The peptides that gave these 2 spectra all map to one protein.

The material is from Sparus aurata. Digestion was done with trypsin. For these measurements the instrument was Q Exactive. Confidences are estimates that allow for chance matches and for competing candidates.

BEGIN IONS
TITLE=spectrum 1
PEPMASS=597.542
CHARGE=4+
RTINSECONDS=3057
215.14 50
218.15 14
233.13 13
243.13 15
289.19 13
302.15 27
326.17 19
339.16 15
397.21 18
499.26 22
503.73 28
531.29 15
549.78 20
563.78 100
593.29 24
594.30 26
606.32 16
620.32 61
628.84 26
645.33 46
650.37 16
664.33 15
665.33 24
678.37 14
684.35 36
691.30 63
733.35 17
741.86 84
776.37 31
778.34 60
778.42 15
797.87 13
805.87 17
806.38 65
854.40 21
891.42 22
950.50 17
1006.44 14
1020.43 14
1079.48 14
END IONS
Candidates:
- RQAQLERDELQDEMNNQAAK [0.99]
Peak labels: 215.14 = internal LE-CO | 218.15 = y2 | 243.13 = internal LE | 289.19 = y3 | 499.26 = b8^2+ | 531.29 = y5 | 563.78 = b9^2+ | 620.32 = b10^2+ | 645.33 = y6 | 684.35 = b11^2+ | 733.35 = b12-NH3^2+ | 741.86 = b12^2+ | 776.37 = y7 | 797.87 = b13-NH3^2+ | 806.38 = b13^2+ | 1020.43 = y9

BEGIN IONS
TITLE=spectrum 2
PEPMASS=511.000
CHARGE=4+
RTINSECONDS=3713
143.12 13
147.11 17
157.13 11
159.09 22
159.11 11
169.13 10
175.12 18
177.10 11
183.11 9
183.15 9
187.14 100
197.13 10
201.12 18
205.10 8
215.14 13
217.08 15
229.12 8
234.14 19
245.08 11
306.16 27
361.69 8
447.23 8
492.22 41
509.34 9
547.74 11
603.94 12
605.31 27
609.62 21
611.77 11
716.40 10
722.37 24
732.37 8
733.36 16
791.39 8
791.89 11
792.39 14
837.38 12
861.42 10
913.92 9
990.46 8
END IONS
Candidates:
- TLDEEARVHEQQLGEMR [0.99]
Peak labels: 175.12 = y1 | 187.14 = a2 | 197.13 = b2-H2O | 201.12 = internal LD-CO | 215.14 = b2 | 217.08 = internal DE-CO | 229.12 = internal LD | 245.08 = internal DE | 306.16 = y2 | 492.22 = y4 | 605.31 = y5 | 609.62 = y15^3+ | 733.36 = y6 | 791.89 = y13^2+ | 792.39 = y13^2+ isotope | 861.42 = y7 | 913.92 = y15^2+ | 990.46 = y8

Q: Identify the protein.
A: Myosin-9 (MYH9, A0A671YF00).